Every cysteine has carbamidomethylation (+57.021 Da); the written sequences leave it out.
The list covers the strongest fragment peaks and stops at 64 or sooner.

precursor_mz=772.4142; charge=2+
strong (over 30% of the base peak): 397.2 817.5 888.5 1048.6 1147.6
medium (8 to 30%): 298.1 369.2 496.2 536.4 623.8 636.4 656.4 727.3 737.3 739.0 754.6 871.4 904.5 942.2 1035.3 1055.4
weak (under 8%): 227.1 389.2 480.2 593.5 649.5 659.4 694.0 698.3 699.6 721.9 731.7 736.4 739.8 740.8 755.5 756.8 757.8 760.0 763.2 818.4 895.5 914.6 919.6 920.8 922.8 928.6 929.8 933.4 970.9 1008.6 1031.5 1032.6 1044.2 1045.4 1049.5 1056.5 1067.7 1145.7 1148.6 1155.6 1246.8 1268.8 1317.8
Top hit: (+26)-AEAVVCAPALFLEK
Assignment confidence: very likely, 85%
Could also be: none
Calculated monoisotopic mass: 1542.8116 Da | Matched intensity: 68% | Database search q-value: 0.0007 | Stretches of unproven order: A1-E2, P8-A9, E13-K14
Peak identities: b_2 = 227.1, b_3 = 298.1, a_4 = 369.2, y_3 = 389.2, b_4 = 397.2, b_5 = 496.2, y_4 = 536.4, y_11++ = 623.8, y_5 = 649.5, b_6 = 656.4, y_12++ = 659.4, b_7 = 727.3, y_7 = 817.5, y_7 isotope = 818.4, y_8-NH3 = 871.4, y_8 = 888.5, b_9 = 895.5, b_10 = 1008.6, y_9-NH3 = 1031.5, y_9 = 1048.6, y_9 isotope = 1049.5, y_10 = 1147.6, y_10 isotope = 1148.6, b_11 = 1155.6, y_11 = 1246.8, b_12 = 1268.8, y_12 = 1317.8

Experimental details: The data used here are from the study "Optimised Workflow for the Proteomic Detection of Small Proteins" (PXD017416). Origin (species): Bacillus subtilis subsp. subtilis str. 168. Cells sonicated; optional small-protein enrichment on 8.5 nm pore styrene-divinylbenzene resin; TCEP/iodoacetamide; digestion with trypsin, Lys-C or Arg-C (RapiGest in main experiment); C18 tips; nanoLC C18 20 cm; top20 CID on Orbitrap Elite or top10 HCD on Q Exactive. Sample conditions: strain: 168 trp+; material: cells (intracellular proteins); extract: Lys-C digest; method: LTQ Orbitrap Elite, CID. Digestion of the proteins employed trypsin. Fragmentation was done with CID. Fragment tolerance: 0.5 m/z.